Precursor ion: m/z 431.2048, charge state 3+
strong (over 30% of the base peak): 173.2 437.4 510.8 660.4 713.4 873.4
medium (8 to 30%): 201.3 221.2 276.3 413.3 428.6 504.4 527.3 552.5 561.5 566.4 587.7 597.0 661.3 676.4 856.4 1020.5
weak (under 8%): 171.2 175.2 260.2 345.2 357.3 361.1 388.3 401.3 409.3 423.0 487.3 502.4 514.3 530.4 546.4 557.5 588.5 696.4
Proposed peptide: VATFC[+57.0215]WNHTR - secure
Modifications: carbamidomethylation on C5
Molecular formula: C57H82N18O15S
Calculated mass: 1290.5928 Da
Explained intensity: 53%
Backbone bonds with an ion: 9 of 9
Order not fixed by the main ion series: none
Peak labels: 171.2 b2; 175.2 y1; 276.3 y2; 357.3 y5++; 401.3 b4-H2O; 413.3 y3; 437.4 y6++; 510.8 y7++; 527.3 y4; 552.5 y8-H2O++; 561.5 y8++; 597.0 y9++; 696.4 y5-NH3; 713.4 y5; 856.4 y6-NH3; 873.4 y6; 1020.5 y7

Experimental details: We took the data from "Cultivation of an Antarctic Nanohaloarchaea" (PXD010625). Sample conditions: run type: fraction series; organism: Candidatus Nanohaloarchaeum antarcticus with Halorubrum lacusprofundi (enrichment co-culture); material: cells (whole cell protein extract); extract: SDS-PAGE gel slice, in-gel trypsin digest; fraction: gel slice 52-95 kDa. Protein digestion was performed with trypsin. MS used: Orbitrap Fusion Lumos. Low-resolution MS/MS; allow 0.5 m/z on fragment masses.